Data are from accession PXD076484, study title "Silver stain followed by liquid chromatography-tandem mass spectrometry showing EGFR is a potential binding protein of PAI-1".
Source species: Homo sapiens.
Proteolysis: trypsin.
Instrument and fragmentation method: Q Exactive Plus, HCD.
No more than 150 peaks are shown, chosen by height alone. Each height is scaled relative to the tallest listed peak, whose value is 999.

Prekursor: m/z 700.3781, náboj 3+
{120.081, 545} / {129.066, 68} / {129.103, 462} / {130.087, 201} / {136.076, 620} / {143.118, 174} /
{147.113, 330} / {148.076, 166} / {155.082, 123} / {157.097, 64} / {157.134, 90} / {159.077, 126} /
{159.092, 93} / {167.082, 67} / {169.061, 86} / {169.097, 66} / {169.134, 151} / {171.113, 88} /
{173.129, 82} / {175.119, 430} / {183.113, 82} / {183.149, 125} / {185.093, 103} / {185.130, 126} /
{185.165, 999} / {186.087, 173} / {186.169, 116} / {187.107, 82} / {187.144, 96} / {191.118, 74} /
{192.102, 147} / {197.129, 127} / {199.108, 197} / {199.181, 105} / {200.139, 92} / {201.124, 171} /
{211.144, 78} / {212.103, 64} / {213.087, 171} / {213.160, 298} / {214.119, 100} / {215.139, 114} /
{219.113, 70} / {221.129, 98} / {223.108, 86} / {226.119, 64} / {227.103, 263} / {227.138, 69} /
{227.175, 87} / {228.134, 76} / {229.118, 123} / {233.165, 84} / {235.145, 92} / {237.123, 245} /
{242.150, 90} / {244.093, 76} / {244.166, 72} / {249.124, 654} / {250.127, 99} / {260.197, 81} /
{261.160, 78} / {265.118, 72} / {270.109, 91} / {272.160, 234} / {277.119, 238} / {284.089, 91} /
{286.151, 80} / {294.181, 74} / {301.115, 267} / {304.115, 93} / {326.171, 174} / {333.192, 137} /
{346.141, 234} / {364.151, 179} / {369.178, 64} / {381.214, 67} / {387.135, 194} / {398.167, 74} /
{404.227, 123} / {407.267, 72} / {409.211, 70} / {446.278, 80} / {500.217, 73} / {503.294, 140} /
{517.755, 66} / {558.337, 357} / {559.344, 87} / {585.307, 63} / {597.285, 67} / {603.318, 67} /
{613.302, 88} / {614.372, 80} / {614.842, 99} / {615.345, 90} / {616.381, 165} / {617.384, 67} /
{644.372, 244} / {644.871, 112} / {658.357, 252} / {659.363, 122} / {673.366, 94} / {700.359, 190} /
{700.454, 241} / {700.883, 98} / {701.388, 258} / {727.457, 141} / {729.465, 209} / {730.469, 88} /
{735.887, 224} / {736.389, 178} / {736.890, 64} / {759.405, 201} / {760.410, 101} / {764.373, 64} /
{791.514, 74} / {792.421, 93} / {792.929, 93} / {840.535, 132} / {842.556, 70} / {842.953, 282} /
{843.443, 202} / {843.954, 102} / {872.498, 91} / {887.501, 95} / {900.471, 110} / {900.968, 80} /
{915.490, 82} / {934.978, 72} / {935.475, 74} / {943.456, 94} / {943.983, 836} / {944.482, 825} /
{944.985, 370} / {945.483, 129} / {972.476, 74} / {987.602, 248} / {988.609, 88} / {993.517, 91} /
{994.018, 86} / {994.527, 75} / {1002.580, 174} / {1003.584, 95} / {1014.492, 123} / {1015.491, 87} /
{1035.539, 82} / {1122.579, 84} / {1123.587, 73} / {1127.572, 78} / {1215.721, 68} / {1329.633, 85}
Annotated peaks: 175.119 y1, 558.337 y5, 673.366 y6, 915.490 y8, 735.887 y13²⁺, 842.953 y15²⁺, 900.471 y16²⁺, 943.983 y17²⁺, 993.517 y18²⁺, 213.160 b2, 286.151 y2-NH3, 934.978 y17-H2O²⁺, 185.165 a2, 272.160 TIG internal, 304.115 SDT internal, 186.169 a2+i, 559.344 y5+i, 736.389 y13²⁺+i, 736.890 y13²⁺+2i, 900.968 y16²⁺+i, 935.475 y17-H2O²⁺+i, 944.482 y17²⁺+i, 944.985 y17²⁺+2i, 945.483 y17²⁺+3i, 994.018 y18²⁺+i, 994.527 y18²⁺+2i
Proposed peptide: LVSDTIGQRVDEIDAAIQR, probability 99%
Calculated mass: 2098.1018 Da
Mass error: +5.1 ppm
Intensity explained: 28%
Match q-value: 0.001
Taxon: Homo sapiens
Neutral mass: 2098.112 Da